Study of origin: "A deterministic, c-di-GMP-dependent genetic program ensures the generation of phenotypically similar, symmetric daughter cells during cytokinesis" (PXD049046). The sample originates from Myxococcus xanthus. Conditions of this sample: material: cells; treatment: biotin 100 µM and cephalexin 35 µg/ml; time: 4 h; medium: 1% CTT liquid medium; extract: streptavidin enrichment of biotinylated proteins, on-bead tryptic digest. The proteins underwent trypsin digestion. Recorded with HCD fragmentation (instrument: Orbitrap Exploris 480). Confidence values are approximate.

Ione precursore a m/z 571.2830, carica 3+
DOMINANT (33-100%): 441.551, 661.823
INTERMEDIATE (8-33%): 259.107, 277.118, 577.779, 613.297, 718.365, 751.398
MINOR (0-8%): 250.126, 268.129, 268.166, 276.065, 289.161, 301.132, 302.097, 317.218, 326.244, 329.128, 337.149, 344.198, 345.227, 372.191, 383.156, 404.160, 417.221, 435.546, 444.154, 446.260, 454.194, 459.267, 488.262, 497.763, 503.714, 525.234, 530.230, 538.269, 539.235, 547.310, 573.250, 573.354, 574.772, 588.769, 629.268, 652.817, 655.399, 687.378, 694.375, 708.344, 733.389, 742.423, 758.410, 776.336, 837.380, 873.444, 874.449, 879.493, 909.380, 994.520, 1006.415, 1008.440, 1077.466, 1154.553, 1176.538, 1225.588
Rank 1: EFIPAC(+57.02)DKGFTEAVK - near certain, 99%
Modified residues: carbamidomethylation on C6
Formula: C77H118N18O24S
Calculated monoisotopic mass: 1710.8287 Da
Precursor error: -0.9 ppm
Intensity explained: 75%
Source protein: Elongation factor G 1 (fusA1, Q1D9P5)
Protein positions: 538-552
Protein's organism: Myxococcus xanthus
Precursor neutral mass: 1710.827 Da
Labelled peaks:
259.107: b2-H2O
276.065: int(C(+57.02)D)
277.118: b2
317.218: y3
329.128: int(PAC(+57.02))
372.191: b3-H2O
404.160: int(C(+57.02)DK)
441.551: y12^3
444.154: int(PAC(+57.02)D)
446.260: y4
497.763: y9^2
547.310: y5
577.779: y10^2
613.297: y11^2
629.268: int(PAC(+57.02)DKG)
652.817: y12-H2O^2
661.823: y12^2
694.375: y6
718.365: y13^2
733.389: y7-H2O
751.398: y7
879.493: y8
994.520: y9
1154.553: y10
1225.588: y11